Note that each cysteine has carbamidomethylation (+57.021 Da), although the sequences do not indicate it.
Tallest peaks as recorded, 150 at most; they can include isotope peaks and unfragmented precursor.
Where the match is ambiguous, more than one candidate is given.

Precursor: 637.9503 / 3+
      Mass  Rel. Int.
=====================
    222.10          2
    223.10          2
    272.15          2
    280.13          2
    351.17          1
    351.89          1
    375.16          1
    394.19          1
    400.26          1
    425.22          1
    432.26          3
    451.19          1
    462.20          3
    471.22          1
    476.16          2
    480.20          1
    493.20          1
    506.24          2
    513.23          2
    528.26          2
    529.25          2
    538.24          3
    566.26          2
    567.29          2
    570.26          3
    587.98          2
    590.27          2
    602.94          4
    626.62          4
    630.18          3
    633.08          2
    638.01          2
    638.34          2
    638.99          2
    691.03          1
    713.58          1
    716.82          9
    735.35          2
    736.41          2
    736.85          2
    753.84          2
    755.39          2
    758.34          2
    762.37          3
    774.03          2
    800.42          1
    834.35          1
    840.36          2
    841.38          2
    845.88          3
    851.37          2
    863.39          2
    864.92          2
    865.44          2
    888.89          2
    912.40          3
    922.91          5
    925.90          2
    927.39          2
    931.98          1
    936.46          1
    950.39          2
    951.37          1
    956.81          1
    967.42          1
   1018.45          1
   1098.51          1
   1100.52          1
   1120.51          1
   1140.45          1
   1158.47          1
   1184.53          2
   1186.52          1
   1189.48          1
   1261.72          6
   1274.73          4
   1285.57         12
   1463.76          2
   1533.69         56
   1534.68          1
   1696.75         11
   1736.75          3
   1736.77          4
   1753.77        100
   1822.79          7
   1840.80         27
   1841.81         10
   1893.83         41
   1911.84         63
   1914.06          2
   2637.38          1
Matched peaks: y8 1184.53; y9 1285.57; y10++ 716.82; y11 1533.69; y12 1696.75; y12+++ 566.26; y13 1753.77; y14 1840.80; b5 480.20; y11-H2O++ 758.34; y12-NH3++ 840.36; y13-NH3 1736.75; y14-H2O 1822.79; y14-NH3++ 912.40; b5-H2O 462.20; prec 1911.84; internal YTFT 513.23; y11 M+1 1534.68; y14 M+1 1841.81
Assignment: ASGYTFTNYYM[Oxidation]HWVR
Conf.: fairly confident, 95%
Lower-ranked matches: n/a
Modifications: oxidation on M11 | Molecular formula: C89H118N22O24S | Monoisotopic mass: 1910.8410 Da | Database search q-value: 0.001 | Precursor neutral mass: 1910.829 Da | Residues whose order the peaks leave open: N8-R15

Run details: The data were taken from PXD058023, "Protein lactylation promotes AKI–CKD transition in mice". This one is from Mus musculus. The protein sample was treated with trypsin for digestion. Instrument = timsTOF Pro. Note that fragments of known charge are reported as if singly charged.